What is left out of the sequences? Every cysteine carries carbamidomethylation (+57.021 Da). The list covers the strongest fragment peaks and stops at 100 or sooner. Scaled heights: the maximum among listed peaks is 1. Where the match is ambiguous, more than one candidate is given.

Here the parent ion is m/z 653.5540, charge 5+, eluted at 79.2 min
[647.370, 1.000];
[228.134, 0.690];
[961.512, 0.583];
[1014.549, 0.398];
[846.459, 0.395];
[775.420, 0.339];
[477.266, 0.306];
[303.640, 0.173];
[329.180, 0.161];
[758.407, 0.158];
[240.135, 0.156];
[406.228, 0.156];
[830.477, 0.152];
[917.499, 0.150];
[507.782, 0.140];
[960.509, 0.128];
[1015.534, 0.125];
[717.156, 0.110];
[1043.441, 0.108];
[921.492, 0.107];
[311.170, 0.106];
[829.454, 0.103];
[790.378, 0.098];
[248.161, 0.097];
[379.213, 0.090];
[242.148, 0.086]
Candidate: VQTMSQTLVNHKNDVLVGIATPAAQGLASATK 90%
Explained intensity: 76%; Bonds covered: 10 of 31; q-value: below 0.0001; Residues the ladder does not order: V1-Q2, M4-T21, G26-L27, S29-A30, T31-K32
Identified fragments:
228.134  b2
240.135  int. PAA
242.148  int. GIA
248.161  y2
311.170  b3-H2O
329.180  b3
379.213  y8-H2O++
406.228  y4
477.266  y5
507.782  y11++
647.370  y7
758.407  y8-NH3
775.420  y8
790.378  b14-NH3++
829.454  y9-NH3
846.459  y9
917.499  y10
1014.549  y11

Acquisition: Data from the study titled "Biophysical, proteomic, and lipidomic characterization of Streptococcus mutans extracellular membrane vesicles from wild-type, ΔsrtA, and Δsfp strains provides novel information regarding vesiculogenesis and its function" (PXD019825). Organism of origin: Streptococcus mutans serotype C. Sample conditions: material: cytoplasmic membrane; medium: Terleckyj defined medium; genotype: srtA deletion. The peptides result from digestion with trypsin. These spectra were measured on Q Exactive HF.